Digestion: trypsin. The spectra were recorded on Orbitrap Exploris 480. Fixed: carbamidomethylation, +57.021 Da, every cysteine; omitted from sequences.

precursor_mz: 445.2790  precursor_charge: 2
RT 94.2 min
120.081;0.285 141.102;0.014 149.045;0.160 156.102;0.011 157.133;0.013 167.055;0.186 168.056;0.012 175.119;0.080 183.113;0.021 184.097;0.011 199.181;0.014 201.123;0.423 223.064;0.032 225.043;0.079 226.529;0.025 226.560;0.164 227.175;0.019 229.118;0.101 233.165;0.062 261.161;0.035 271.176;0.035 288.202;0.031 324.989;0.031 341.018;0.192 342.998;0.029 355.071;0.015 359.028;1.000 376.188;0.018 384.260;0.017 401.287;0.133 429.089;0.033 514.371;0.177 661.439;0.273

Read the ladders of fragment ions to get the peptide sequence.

The precursor is at m/z 445.2790, its charge is 2+, and its neutral mass is 888.543 Da.

The y-ion series, read from the C-terminus, with a start of 19.018 (water plus a proton):
y1 175.119: +156.101 = R
y2 288.202: +113.083 = L/I
y3 401.287: +113.085 = L/I
y4 514.371: +113.084 = L/I
y5 661.439: +147.068 = F
Going from the last y ion to the whole peptide (MH+): 228.11 = a gap (could be D + L/I, or E + V, or M + P, in either order)

b series read N-terminus first; origin at a proton (1.007):
b2 229.118: +228.111 = a gap (could be D + L/I, or E + V, or M + P, in either order)
b3 376.188: +147.070 = F

Partial sequence: [228.111]FLLLR. Any L could be I.

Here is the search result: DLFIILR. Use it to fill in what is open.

DL accounts for the 228.111 gap (calc. 228.111).
The peptide's calculated mass is 888.543 Da.

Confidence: 99%
Peak assignments: 201.123 -> a2; 120.081 -> imm. F; 661.439 -> y5; 514.371 -> y4; 401.287 -> y3; 229.118 -> b2; 175.119 -> y1; 233.165 -> int. LF-CO; 261.161 -> int. LF; 271.176 -> y2-NH3; 288.202 -> y2; 227.175 -> int. II; 376.188 -> b3; 384.260 -> y3-NH3; 199.181 -> int. II-CO